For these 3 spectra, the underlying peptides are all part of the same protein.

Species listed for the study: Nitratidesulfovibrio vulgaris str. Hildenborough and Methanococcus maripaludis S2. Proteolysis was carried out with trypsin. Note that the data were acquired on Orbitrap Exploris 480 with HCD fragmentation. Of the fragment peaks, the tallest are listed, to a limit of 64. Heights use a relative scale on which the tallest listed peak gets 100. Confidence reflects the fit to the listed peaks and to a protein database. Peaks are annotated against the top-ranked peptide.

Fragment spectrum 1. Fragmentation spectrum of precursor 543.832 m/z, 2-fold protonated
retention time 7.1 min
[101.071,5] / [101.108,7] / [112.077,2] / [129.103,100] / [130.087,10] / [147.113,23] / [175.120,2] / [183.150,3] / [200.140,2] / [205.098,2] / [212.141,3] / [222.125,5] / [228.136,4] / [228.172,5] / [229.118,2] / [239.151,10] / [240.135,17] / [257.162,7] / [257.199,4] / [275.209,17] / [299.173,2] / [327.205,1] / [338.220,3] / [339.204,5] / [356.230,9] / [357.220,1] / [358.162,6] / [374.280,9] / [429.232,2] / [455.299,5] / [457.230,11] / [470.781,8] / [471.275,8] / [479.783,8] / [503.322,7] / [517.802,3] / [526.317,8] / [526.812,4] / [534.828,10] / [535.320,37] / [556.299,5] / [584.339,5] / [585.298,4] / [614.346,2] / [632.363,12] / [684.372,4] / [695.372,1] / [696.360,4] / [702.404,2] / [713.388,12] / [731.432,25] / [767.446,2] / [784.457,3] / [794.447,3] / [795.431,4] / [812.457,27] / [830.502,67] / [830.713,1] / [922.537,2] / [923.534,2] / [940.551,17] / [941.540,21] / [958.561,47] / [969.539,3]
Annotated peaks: y1 +K at 147.113 | y2 +K at 275.209 | y3 +V at 374.280 | y4 +E at 503.322 | y5 +E at 632.363 | y6 +V at 731.432 | y7 +V at 830.502 | y8 +Q at 958.561 | y8++ at 479.783 | b2 +KQ at 257.162 | b3 +V at 356.230 | b4 +V at 455.299 | b5 +E at 584.339 | b6 +E at 713.388 | b7 +V at 812.457 | b8 +K at 940.551 | b8++ at 470.781 | y1-H2O at 129.103 | y1-NH3 at 130.087 | y2-H2O at 257.199 | y8-NH3 at 941.540 | y8-NH3++ at 471.275 | b2-H2O at 239.151 | b2-NH3 at 240.135 | b3-H2O at 338.220 | b3-NH3 at 339.204 | b6-H2O at 695.372 | b6-NH3 at 696.360 | b7-H2O at 794.447 | b7-NH3 at 795.431 | b8-H2O at 922.537 | b8-NH3 at 923.534 | a1 at 101.108 | a7 at 784.457 | precursor-H2O++ at 534.828 | precursor-NH3++ at 535.320 | int. QV-CO at 200.140 | int. QV at 228.136 | int. VK at 228.172 | int. VE at 229.118 | int. QVV at 327.205 | int. VEE at 358.162 | int. VVEE at 457.230 | imm Q at 101.071
Candidate: KQVVEEVKK
Certainty: 0.99

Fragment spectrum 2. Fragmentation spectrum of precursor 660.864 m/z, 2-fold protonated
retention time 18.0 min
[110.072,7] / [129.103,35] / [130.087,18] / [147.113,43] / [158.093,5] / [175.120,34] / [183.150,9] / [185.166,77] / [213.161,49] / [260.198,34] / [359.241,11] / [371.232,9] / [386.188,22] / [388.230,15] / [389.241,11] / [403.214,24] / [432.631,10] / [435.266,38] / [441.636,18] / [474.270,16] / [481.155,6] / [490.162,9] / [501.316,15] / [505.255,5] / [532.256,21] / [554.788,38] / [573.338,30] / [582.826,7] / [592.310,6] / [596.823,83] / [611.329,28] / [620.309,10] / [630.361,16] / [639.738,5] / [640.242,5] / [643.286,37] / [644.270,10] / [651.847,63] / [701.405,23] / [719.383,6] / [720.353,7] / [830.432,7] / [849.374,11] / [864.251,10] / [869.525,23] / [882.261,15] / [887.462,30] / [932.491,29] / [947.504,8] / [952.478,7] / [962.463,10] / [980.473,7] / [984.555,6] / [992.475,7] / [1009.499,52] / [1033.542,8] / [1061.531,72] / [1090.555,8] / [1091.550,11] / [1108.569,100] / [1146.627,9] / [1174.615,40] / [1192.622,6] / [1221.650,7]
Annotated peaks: y1 +K at 147.113 | y2 +L at 260.198 | y3 +E at 389.241 | y7 at 952.478 | y8 +G at 1009.499 | y8++ at 505.255 | y9 +V at 1108.569 | y9++ at 554.788 | y10 +I at 1221.650 | y10++ at 611.329 | b2 +VI at 213.161 | b8 at 932.491 | b9 +E at 1061.531 | b10 +L at 1174.615 | y1-H2O at 129.103 | y1-NH3 at 130.087 | y3-H2O at 371.232 | y8-NH3 at 992.475 | y9-H2O at 1090.555 | y9-NH3 at 1091.550 | a2 at 185.166 | a9 at 1033.542 | a10 at 1146.627
Candidate: VIVGYREDELK
Certainty: 0.99

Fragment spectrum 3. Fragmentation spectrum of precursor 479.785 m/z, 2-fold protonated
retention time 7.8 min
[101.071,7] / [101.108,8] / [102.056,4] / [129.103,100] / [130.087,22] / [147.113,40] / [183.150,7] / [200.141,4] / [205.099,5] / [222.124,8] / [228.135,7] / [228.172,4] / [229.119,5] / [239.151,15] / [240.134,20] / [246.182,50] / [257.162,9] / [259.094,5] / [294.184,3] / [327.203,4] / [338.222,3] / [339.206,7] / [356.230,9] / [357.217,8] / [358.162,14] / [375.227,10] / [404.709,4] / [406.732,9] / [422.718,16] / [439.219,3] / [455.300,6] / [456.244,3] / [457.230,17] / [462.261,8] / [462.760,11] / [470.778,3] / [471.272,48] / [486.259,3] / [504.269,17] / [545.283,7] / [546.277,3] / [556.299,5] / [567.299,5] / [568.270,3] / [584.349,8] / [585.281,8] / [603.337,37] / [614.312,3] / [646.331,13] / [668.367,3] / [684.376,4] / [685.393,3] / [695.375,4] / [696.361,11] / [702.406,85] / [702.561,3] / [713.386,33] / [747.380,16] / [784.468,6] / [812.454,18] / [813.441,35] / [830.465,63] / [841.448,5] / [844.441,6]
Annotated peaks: y1 +K at 147.113 | y2 +V at 246.182 | y3 +E at 375.227 | y4 +E at 504.269 | y5 +V at 603.337 | y6 +V at 702.406 | y7 +Q at 830.465 | b2 +KQ at 257.162 | b3 +V at 356.230 | b4 +V at 455.300 | b5 +E at 584.349 | b6 +E at 713.386 | b7 +V at 812.454 | b7++ at 406.732 | y1-H2O at 129.103 | y1-NH3 at 130.087 | y2-H2O at 228.172 | y3-H2O at 357.217 | y4-H2O at 486.259 | y7-NH3 at 813.441 | b2-H2O at 239.151 | b2-NH3 at 240.134 | b3-H2O at 338.222 | b3-NH3 at 339.206 | b6-H2O at 695.375 | b6-NH3 at 696.361 | a1 at 101.108 | a6 at 685.393 | precursor-H2O++ at 470.778 | precursor-NH3++ at 471.272 | int. QV-CO at 200.141 | int. QV at 228.135 | int. VE at 229.119 | int. EE at 259.094 | int. QVV at 327.203 | int. VEE at 358.162 | int. QVVE at 456.244 | int. VVEE at 457.230 | imm Q at 101.071 | imm E at 102.056
Candidate: KQVVEEVK
Certainty: 0.99

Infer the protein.
Glutaredoxin, putative (DVU_0883, Q72DP6, Nitratidesulfovibrio vulgaris).

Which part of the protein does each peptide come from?
KQVVEEVK (45-52), KQVVEEVKK (45-53), VIVGYREDELK (70-80).

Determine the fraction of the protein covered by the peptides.
20 of its 85 residues (24%).